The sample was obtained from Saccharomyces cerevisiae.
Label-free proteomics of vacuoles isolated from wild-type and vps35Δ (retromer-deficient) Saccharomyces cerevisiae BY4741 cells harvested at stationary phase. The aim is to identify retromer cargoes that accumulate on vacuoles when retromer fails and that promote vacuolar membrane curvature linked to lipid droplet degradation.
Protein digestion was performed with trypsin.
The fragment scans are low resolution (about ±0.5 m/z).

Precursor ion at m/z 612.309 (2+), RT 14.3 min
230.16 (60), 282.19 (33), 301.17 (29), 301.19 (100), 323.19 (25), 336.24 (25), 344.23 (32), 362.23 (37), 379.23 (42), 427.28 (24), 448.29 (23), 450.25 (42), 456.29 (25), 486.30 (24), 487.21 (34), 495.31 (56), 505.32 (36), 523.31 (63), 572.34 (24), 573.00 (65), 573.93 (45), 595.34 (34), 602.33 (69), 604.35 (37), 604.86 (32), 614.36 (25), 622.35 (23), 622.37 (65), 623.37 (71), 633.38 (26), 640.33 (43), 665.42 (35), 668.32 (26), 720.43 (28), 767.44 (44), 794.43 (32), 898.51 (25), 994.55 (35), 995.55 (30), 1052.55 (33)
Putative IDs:
1) SIQGHVPGFAPN 0.99
Modifications: none
Theoretical neutral mass: 1222.6095 Da
Intensity explained: 30%
Backbone bonds with an ion: 5 of 11
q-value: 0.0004
Measured neutral mass: 1222.603 Da
Specificity: one end was not made by the enzyme
Interpreted peaks:
* 602.33 = y6
* 622.37 = b6
* 523.31 = b5
* 230.16 = y2
* 495.31 = a5
* 505.32 = y5
* 994.55 = b10
* 487.21 = y5-H2O
* 301.17 = y3 or a3
* 448.29 = y4